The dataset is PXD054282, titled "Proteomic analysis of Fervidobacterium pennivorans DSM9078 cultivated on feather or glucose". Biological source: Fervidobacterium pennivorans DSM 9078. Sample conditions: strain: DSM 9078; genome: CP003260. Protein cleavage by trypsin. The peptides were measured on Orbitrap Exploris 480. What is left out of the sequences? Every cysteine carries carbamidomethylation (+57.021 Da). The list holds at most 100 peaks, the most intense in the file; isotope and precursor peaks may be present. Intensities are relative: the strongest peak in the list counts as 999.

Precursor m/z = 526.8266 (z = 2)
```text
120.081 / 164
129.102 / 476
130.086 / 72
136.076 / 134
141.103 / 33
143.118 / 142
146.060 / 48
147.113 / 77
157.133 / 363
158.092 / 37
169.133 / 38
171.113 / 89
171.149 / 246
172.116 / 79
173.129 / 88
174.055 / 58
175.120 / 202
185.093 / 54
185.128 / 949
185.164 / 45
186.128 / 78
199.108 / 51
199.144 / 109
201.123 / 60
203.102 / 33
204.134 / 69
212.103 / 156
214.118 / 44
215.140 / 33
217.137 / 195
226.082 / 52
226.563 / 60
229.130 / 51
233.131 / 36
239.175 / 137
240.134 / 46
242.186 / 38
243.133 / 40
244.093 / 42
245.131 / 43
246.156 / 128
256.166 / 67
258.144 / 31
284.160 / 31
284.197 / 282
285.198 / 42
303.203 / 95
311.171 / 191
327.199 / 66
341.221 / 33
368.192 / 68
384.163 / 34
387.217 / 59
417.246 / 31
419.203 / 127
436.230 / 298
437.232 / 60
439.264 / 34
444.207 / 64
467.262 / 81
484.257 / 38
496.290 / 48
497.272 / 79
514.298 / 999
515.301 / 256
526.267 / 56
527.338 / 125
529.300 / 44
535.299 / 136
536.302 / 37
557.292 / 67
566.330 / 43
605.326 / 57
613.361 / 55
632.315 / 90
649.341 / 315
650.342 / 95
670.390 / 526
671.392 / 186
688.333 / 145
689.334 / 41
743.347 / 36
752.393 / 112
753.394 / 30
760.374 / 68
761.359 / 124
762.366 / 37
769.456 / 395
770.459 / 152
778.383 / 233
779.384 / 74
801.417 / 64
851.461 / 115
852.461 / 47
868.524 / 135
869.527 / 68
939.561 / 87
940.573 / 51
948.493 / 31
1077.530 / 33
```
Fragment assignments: y1-H2O at 129.102, y1-NH3 at 130.086, y1 at 147.113, a2 at 157.133, b2 at 185.128, y2 at 204.134, int(VVG) at 256.166, b3 at 284.197, b3+i at 285.198, y3 at 303.203, int(VPN) at 311.171, int(GVPN) at 368.192, y4 at 417.246, y5-NH3 at 497.272, y5 at 514.298, y5+i at 515.301, y6 at 613.361, y7 at 670.390, y7+i at 671.392, y8 at 769.456, y8+i at 770.459, y9 at 868.524, y9+i at 869.527, y10 at 939.561
Ranked matches: {"IAVVGVPNVGK": "99%"}
Modifications: none | Molecular formula: C48H85N13O13 | Calculated monoisotopic mass: 1051.6390 Da | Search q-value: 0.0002 | Source protein: Ribosome biogenesis GTPase A (Ferpe_1041, H9UCA5) | Taxon: Fervidobacterium pennivorans | Residues the ladder does not order: none